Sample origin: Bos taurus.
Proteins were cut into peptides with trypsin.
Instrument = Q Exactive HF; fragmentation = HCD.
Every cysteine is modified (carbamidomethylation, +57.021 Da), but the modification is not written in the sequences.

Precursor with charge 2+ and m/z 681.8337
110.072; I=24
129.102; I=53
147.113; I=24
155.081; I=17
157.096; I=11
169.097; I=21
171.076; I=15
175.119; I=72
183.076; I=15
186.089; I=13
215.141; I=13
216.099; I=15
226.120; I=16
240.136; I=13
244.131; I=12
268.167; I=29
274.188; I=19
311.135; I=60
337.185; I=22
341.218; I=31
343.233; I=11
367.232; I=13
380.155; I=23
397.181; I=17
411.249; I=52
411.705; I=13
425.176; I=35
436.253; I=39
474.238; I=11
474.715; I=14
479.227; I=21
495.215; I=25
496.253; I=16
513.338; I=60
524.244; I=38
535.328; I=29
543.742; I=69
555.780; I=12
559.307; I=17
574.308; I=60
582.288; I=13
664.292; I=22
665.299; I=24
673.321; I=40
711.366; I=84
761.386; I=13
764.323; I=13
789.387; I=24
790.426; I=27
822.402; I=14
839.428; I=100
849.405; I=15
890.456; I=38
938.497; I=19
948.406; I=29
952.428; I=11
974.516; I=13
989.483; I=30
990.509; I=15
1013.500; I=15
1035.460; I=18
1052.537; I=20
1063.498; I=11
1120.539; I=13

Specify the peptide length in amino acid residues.
11 residues long.

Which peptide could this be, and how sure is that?
[Gln->pyro-Glu]-QAQNVQHYHVR, probability 99%

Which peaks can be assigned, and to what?
immonium H at 110.072; a2 at 155.081; y1 at 175.119; b2 at 183.076; y2 at 274.188; b3 at 311.135; a4 at 397.181; y3 at 411.249; y6-NH3(2+) at 411.705; b4 at 425.176; a5 at 496.253; b5 at 524.244; y4 at 574.308; y9-NH3(2+) at 582.288; prec-NH3(2+) at 673.321; y5 at 711.366; y6-NH3 at 822.402; y6 at 839.428; y7 at 938.497; b8 at 952.428; y8 at 1052.537

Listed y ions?
y1, y2, y3, y4, y5, y6, y7 and y8.

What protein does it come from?
Peptidoglycan-recognition protein (PGLYRP1, H2CNR1), residues 70 to 80.

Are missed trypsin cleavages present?
There are none.

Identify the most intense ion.
m/z 839.428 represents y6, namely the last 6 residues (QHYHVR), charge 1+.